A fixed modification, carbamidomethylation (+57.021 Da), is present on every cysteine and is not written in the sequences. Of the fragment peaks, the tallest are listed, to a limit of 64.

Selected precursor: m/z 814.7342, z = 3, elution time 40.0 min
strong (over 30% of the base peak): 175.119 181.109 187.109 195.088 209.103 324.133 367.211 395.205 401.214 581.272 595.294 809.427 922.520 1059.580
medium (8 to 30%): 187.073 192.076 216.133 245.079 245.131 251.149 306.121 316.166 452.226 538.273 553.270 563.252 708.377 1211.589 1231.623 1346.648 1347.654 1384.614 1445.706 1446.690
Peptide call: SVAHGEPFATVDGDHLTLGHPER [0.99]
Chemical formula: C106H160N32O35 | Monoisotopic mass: 2441.1724 Da | Share of listed intensity explained: 93% | Bond coverage: 15 of 22 | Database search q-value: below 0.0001 | Order not shown by the fragments: S1-V2, A3-H4, P7-T10, G13-D14, P21-E22
Ion assignments: y1 175.119 | y3 401.214 | y4 538.273 | y5 595.294 | y6 708.377 | y7 809.427 | y8 922.520 | y9 1059.580 | y11 1231.623 | y12 1346.648 | y13 1445.706 | b2 187.109 | b4 395.205 | b5 452.226 | b6 581.272 | b12 1211.589 | b6-H2O 563.252 | a4 367.211 | int(AH-CO) 181.109 | int(GE) 187.073 | int(HG) 195.088 | int(AH) 209.103 | int(PF) 245.131 | int(HL) 251.149 | int(HGE-H2O) 306.121 | int(PFA) 316.166 | int(HGE) 324.133 | y12 iso1 1347.654

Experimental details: The sample under study is from Microbacterium sp. Protease: trypsin. Run on Q Exactive HF.